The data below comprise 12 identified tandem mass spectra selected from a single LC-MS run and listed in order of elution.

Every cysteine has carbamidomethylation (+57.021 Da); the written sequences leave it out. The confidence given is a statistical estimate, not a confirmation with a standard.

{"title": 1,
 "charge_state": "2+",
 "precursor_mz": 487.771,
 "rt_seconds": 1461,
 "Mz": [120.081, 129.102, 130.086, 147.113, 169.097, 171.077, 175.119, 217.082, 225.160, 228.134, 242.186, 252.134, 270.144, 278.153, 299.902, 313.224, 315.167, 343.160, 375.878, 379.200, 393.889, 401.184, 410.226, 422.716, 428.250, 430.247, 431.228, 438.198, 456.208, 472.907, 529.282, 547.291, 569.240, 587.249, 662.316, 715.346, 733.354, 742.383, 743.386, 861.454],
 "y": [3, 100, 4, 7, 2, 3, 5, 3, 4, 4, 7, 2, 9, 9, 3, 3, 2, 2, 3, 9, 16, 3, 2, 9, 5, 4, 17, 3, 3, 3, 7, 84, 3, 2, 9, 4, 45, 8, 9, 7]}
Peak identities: 147.113 [y1] | 278.153 [y2] | 379.200 [y3] | 547.291 [y5] | 662.316 [y6] | 733.354 [y7] | 861.454 [y8] | 431.228 [y8^2+] | 242.186 [b2] | 313.224 [b3] | 428.250 [b4] | 129.102 [y1-H2O] | 130.086 [y1-NH3] | 529.282 [y5-H2O] | 715.346 [y7-H2O] | 422.716 [y8-NH3^2+] | 225.160 [b2-NH3] | 169.097 [int PA] | 252.134 [int PAT-H2O] | 270.144 [int PAT] | 315.167 [int KAD] | 401.184 [int PATM]
Peptide: LKADPATMK [99%]
Elemental formula: C42H75N11O13S
Order not fixed by the main ion series: P5-A6

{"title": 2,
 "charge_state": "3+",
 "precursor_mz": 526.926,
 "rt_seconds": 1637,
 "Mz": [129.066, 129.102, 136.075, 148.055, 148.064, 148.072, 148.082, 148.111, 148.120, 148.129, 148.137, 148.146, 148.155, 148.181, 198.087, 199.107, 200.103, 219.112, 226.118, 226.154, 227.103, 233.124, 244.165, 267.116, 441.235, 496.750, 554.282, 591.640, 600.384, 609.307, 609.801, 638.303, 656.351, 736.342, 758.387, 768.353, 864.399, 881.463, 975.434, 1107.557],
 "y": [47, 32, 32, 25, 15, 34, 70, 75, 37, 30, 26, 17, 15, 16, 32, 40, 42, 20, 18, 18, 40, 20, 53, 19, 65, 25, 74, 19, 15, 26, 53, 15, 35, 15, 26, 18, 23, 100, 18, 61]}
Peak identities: 244.165 [y2] | 656.351 [y5] | 881.463 [y7] | 441.235 [y7^2+] | 1107.557 [y9] | 554.282 [y9^2+] | 129.066 [b2] | 129.102 [y1-H2O] | 226.154 [y2-H2O] | 496.750 [y8-H2O^2+] | 609.307 [y10-H2O^2+] | 609.801 [y10-NH3^2+] | 638.303 [int PQHFQ] | 736.342 [int PEPQHF]
Peptide: GAGSAQPEPQHFQPK [90%]
Elemental formula: C69H103N21O22
Protein match: Kinesin-like protein KIF1C (KIF1C, O43896)
Position in protein: 1042-1056
Order not fixed by the main ion series: G1-A2, G3-Q6, P7-E8, P9-Q10, H11-Q13, P14-K15

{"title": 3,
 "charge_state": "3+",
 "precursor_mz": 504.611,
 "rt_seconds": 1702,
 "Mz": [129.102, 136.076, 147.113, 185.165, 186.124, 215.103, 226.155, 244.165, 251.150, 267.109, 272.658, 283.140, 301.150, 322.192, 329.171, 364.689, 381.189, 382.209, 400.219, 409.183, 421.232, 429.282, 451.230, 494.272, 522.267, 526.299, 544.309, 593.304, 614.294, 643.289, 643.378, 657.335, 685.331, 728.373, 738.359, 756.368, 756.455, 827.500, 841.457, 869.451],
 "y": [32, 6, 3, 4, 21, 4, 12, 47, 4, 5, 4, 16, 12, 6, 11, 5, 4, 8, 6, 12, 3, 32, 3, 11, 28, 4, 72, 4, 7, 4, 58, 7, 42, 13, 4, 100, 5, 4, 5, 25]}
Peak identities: 147.113 [y1] | 244.165 [y2] | 429.282 [y4] | 544.309 [y5] | 272.658 [y5^2+] | 643.378 [y6] | 322.192 [y6^2+] | 756.455 [y7] | 827.500 [y8] | 409.183 [b4] | 522.267 [b5] | 685.331 [b6] | 756.368 [b7] | 869.451 [b8] | 129.102 [y1-H2O] | 226.155 [y2-H2O] | 526.299 [y5-H2O] | 738.359 [b7-H2O] | 381.189 [a4] | 494.272 [a5] | 657.335 [a6] | 728.373 [a7] | 841.457 [a8] | 186.124 [int GK] | 215.103 [int VD] | 251.150 [int HL] | 267.109 [int EH] | 301.150 [int DGK] | 400.219 [int VDGK] | 451.230 [int AEHL] | 136.076 [imm Y]
Peptide: AAEHLYAIVDGKPK [99%]
Elemental formula: C69H110N18O20
Order not fixed by the main ion series: A1-H4, G11-K12

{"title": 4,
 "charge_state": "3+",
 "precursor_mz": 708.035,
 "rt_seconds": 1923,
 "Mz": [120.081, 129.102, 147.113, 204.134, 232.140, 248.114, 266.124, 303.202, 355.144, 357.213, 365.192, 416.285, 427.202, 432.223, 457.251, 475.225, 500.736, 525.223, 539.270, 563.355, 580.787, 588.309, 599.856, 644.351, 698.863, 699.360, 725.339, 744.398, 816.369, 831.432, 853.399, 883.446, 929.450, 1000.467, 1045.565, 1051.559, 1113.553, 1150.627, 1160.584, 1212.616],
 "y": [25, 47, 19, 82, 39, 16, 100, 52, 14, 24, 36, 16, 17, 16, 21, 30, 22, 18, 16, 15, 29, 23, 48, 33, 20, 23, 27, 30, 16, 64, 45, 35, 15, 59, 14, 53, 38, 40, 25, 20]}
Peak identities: 232.140 [y2] | 475.225 [y5] | 588.309 [y6] | 744.398 [y8] | 831.432 [y9] | 1045.565 [y11] | 1160.584 [y12] | 698.863 [y14^2+] | 883.446 [y18^2+] | 357.213 [b3] | 432.223 [b8^2+] | 539.270 [b10^2+] | 580.787 [b11-H2O^2+] | 699.360 [y14^2+ 13C]
Peptide: KIDPSQGHVDTISGVLGADGR [99%]
Elemental formula: C89H148N28O32
Order not fixed by the main ion series: K1-D3, P4-G7, T11-I12, G14-V15, G17-D19, G20-R21

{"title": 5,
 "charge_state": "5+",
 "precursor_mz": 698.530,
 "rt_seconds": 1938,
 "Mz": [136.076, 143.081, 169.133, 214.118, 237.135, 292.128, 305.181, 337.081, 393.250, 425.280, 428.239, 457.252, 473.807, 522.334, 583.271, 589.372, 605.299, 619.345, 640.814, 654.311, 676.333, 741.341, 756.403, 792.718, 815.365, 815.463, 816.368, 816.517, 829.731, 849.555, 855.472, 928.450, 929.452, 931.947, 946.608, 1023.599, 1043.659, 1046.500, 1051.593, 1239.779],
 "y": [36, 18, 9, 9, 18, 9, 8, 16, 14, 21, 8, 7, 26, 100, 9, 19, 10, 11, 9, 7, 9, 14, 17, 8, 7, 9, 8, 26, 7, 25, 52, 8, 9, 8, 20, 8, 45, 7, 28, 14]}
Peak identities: 305.181 [y3] | 583.271 [y5] | 654.311 [y6] | 741.341 [y7] | 931.947 [y20^2+] | 1046.500 [y22^2+] | 792.718 [y26^3+] | 143.081 [b2] | 214.118 [b3] | 136.076 [imm Y]
Peptide: AAATGYDTAYQAAAATQAAHAHAHAAAAAASAYDASK [90%]
Elemental formula: C149H222N46O52
Order not fixed by the main ion series: T4-Q11, T16-Q17, A18-A30, Y33-D34, A35-K37
Another precursor seems to contribute: VHPEPPVVPVPPPPKPAIVK, charge 3, m/z 698.75; its peaks: 237.135 [b2] | 756.403 [b7] | 849.555 [y8] | 855.472 [b8] | 946.608 [y9] | 1043.659 [y10] | 1051.593 [b10] | 1239.779 [y12]

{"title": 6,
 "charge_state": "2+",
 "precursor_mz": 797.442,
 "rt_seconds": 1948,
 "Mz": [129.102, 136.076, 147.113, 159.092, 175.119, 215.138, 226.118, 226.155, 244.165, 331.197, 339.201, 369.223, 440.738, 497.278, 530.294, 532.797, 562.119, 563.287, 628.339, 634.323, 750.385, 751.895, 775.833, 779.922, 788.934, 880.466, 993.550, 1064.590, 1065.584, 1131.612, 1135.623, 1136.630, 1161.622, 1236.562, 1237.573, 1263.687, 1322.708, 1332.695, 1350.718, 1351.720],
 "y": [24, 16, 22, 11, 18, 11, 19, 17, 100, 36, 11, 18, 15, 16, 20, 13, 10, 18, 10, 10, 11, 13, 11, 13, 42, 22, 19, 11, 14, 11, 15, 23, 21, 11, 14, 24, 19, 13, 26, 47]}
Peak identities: 147.113 [y1] | 244.165 [y2] | 331.197 [y3] | 530.294 [y5] | 634.323 [b5] | 880.466 [b7] | 440.738 [b7^2+] | 993.550 [b8] | 497.278 [b8^2+] | 1064.590 [b9] | 532.797 [b9^2+] | 1135.623 [b10] | 1263.687 [b11] | 1350.718 [b12] | 129.102 [y1-H2O] | 226.155 [y2-H2O] | 1332.695 [b12-H2O] | 788.934 [precursor-NH3^2+] | 1065.584 [b9 13C]
Peptide: RFTQTFVLAAQSPK [99%]
Elemental formula: C73H116N20O20
Order not fixed by the main ion series: R1-T5, F6-V7

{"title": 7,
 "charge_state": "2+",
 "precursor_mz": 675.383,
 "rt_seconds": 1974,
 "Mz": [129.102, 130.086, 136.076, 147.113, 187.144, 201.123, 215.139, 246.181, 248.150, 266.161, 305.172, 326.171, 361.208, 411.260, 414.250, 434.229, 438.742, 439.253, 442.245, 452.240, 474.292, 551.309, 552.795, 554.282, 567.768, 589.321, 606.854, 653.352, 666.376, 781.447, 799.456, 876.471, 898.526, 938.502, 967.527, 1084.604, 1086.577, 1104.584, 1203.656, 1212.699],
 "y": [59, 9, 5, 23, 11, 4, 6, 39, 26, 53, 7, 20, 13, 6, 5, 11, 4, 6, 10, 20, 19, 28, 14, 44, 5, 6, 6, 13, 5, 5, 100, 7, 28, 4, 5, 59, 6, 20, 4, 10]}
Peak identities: 147.113 [y1] | 246.181 [y2] | 361.208 [y3] | 474.292 [y4] | 589.321 [y5] | 799.456 [y7] | 898.526 [y8] | 1084.604 [y9] | 1212.699 [y10] | 606.854 [y10^2+] | 266.161 [b2] | 452.240 [b3] | 551.309 [b4] | 876.471 [b7] | 438.742 [b7^2+] | 1104.584 [b9] | 552.795 [b9^2+] | 1203.656 [b10] | 129.102 [y1-H2O] | 130.086 [y1-NH3] | 781.447 [y7-H2O] | 248.150 [b2-H2O] | 434.229 [b3-H2O] | 1086.577 [b9-H2O] | 666.376 [precursor-H2O^2+] | 326.171 [int PLD] | 414.250 [int KWV] | 439.253 [int PLDI] | 554.282 [int PLDID] | 653.352 [int PLDIDV]
Peptide: HKWVPLDIDVK [99%]
Elemental formula: C64H100N16O16
Order not fixed by the main ion series: P5-L6

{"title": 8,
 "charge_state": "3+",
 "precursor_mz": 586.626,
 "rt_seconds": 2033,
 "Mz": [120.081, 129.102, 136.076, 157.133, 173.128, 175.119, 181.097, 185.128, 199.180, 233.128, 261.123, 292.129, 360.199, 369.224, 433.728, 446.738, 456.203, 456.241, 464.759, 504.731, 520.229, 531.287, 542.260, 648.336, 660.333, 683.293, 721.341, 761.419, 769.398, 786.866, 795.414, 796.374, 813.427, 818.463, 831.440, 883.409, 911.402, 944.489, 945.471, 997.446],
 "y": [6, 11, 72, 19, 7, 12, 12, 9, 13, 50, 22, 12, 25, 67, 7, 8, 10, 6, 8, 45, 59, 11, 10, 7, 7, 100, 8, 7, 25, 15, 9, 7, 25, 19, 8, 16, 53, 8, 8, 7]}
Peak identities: 175.119 [y1] | 360.199 [y3] | 520.229 [y4] | 683.293 [y5] | 796.374 [y6] | 883.409 [y7] | 997.446 [y8] | 292.129 [b2] | 648.336 [b5] | 761.419 [b6] | 944.489 [b8-H2O] | 945.471 [b8-NH3] | 136.076 [imm Y]
Peptide: YQKLDINSLYCANR [99%]
Elemental formula: C76H120N22O24S
Order not fixed by the main ion series: Y1-Q2, K3-D5, A12-N13

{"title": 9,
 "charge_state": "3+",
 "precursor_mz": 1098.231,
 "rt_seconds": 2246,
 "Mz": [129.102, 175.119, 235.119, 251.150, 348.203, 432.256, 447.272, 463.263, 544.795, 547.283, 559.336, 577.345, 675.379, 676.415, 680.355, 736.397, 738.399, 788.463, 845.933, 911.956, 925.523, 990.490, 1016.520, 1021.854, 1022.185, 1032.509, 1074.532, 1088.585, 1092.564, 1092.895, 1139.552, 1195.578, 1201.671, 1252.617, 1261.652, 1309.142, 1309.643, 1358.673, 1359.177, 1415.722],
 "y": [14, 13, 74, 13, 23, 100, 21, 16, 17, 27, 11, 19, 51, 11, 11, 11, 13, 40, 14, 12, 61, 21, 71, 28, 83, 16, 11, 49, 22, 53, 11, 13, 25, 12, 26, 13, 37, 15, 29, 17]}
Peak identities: 175.119 [y1] | 432.256 [y4] | 547.283 [y5] | 675.379 [y6] | 788.463 [y7] | 925.523 [y8] | 463.263 [y8^2+] | 1088.585 [y9] | 544.795 [y9^2+] | 1201.671 [y10] | 845.933 [y14^2+] | 1016.520 [y17^2+] | 1195.578 [y20^2+] | 1309.142 [y22^2+] | 1358.673 [y23^2+] | 1021.854 [y26^3+] | 577.345 [b5] | 676.415 [b6] | 1261.652 [b11] | 736.397 [b13^2+] | 559.336 [b5-H2O] | 1092.564 [precursor-NH3^3+] | 235.119 [int PH] | 251.150 [int HL] | 348.203 [int PHL] | 447.272 [int PHLV] | 1022.185 [y26^3+ 13C] | 1092.895 [precursor-NH3^3+ 13C] | 1309.643 [y22^2+ 13C] | 1359.177 [y23^2+ 13C]
Peptide: KTPHLVNLNEDPLMSECLLYHIKDGVTR [99%]
Elemental formula: C144H234N40O44S2
Protein match: Kinesin-like protein KIF1C (KIF1C, O43896)
Position in protein: 497-524
Order not fixed by the main ion series: K1-T2, P3-L5, N7-L8, N9-D11, P12-L13, S15-L18, G25-T27

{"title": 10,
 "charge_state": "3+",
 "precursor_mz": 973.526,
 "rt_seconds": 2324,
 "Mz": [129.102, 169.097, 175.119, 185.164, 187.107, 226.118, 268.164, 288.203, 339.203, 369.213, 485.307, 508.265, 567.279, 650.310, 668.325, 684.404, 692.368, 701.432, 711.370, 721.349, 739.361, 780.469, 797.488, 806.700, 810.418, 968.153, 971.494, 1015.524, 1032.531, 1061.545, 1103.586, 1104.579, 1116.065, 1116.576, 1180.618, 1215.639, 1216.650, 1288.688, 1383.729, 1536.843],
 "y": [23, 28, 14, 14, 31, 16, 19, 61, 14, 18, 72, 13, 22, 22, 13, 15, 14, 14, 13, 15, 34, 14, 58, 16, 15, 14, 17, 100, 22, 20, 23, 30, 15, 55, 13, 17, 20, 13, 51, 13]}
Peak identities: 485.307 [y4] | 1015.524 [y9] | 508.265 [y9^2+] | 1116.576 [y10] | 1215.639 [y11] | 1383.729 [y13] | 692.368 [y13^2+] | 1061.545 [y21^2+] | 684.404 [b6] | 797.488 [b7] | 129.102 [y1-H2O] | 1216.650 [y24-NH3^2+] | 226.118 [b2-NH3] | 339.203 [b3-NH3] | 169.097 [int AP] | 268.164 [int PAV] | 369.213 [int PAVT] | 567.279 [int PPGSID]
Peptide: NKLNLTLPPGSIDTAPAVTPSNMTPQLK [90%]
Elemental formula: C128H216N34O41S
Order not fixed by the main ion series: N1-T6, P8-A15, P16-A17, P20-T24, P25-K28

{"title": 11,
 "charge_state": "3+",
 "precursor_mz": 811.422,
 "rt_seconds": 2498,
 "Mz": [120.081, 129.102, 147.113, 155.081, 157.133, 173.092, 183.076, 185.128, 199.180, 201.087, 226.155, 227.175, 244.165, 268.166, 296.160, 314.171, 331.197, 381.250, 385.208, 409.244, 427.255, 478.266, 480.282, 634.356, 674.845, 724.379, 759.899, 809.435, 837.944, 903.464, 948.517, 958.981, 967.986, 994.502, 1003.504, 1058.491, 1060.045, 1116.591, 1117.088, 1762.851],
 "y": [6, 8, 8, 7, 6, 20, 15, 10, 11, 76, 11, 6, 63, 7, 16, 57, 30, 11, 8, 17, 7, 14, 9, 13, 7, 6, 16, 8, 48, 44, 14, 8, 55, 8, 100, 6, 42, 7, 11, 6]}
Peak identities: 147.113 [y1] | 244.165 [y2] | 331.197 [y3] | 478.266 [y4] | 634.356 [y6] | 948.517 [y10] | 674.845 [y13^2+] | 724.379 [y14^2+] | 759.899 [y15^2+] | 809.435 [y16^2+] | 837.944 [y17^2+] | 903.464 [y18^2+] | 967.986 [y19^2+] | 1003.504 [y20^2+] | 1060.045 [y21^2+] | 1116.591 [y22^2+] | 201.087 [b2] | 314.171 [b3] | 427.255 [b4] | 129.102 [y1-H2O] | 226.155 [y2-H2O] | 958.981 [y19-H2O^2+] | 994.502 [y20-H2O^2+] | 183.076 [b2-H2O] | 296.160 [b3-H2O] | 409.244 [b4-H2O] | 480.282 [b5-H2O] | 173.092 [a2] | 157.133 [int AL-CO] | 185.128 [int AL] | 199.180 [int LL-CO] | 227.175 [int LL] | 120.081 [imm F] | 1117.088 [y22^2+ 13C]
Peptide: EALLAEMGVAVREDGGTVGVFSPK [99%]
Elemental formula: C106H174N28O35S
Protein match: Kinesin-like protein KIF1C (KIF1C, O43896)
Position in protein: 473-496
Order not fixed by the main ion series: E1-A2, R12-D14, G15-V18, G19-V20

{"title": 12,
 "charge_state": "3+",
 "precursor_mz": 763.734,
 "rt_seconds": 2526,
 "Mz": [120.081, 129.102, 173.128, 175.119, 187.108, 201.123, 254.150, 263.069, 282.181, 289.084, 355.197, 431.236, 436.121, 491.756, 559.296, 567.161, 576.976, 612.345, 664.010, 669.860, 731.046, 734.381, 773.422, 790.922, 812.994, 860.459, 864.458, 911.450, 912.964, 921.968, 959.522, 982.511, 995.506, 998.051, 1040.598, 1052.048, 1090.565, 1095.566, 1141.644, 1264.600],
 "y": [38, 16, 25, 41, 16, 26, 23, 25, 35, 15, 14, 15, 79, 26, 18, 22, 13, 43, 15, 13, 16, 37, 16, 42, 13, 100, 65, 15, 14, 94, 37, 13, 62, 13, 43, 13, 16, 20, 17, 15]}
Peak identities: 175.119 [y1] | 982.511 [y8] | 491.756 [y8^2+] | 612.345 [y10^2+] | 669.860 [y11^2+] | 734.381 [y12^2+] | 790.922 [y13^2+] | 864.458 [y14^2+] | 921.968 [y15^2+] | 995.506 [y16^2+] | 664.010 [y16^3+] | 1052.048 [y17^2+] | 1095.566 [y18^2+] | 187.108 [b2] | 912.964 [y15-H2O^2+] | 282.181 [b3-H2O] | 173.128 [int SL-CO] | 201.123 [int SL] | 120.081 [imm F]
Peptide: VSLFDFLEDKLPNVPERDR [99%]
Elemental formula: C103H161N27O32
Order not fixed by the main ion series: K10-L11, P12-D18

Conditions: Digestion protease: trypsin. The experiment used Orbitrap Fusion as its mass spectrometer.